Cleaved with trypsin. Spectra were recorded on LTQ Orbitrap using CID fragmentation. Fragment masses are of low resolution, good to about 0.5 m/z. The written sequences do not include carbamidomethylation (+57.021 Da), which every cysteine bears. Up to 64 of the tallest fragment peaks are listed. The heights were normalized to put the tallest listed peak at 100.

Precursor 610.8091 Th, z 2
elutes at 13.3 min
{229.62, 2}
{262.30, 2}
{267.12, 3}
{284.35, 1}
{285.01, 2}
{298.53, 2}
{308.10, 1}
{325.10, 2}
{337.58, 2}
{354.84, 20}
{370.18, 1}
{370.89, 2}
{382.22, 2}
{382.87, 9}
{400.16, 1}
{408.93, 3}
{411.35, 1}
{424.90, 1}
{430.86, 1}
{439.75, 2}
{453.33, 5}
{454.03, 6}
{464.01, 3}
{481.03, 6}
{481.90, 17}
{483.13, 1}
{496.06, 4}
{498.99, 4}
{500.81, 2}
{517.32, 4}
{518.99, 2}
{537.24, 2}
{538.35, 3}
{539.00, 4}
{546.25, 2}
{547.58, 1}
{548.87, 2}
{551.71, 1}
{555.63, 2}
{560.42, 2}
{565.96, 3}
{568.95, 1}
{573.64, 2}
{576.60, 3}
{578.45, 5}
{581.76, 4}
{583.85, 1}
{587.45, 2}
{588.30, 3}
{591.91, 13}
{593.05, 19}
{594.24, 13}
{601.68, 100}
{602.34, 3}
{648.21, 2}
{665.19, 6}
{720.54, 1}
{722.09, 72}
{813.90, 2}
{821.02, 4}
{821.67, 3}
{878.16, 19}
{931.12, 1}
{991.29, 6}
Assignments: 408.93 y3 +M(ox)SR, 665.19 y6 +AGQ, 722.09 y7 +G, 878.16 y9 +GV, 991.29 y10 +I, 496.06 y10(2+), 498.99 b5, 325.10 b3-H2O, 382.87 b4-NH3, 481.03 b5-H2O, 481.90 b5-NH3, 539.00 b6-NH3, 601.68 p-H2O(2+)
Match: QTIGVGAGQM(ox)SR
Chance of being right: 99%
Other candidates: none in contention
Molecular formula: C48H85N17O18S; Monoisotopic mass: 1219.5979 Da; Bond coverage: 5 of 11; Neutral mass: 1219.604 Da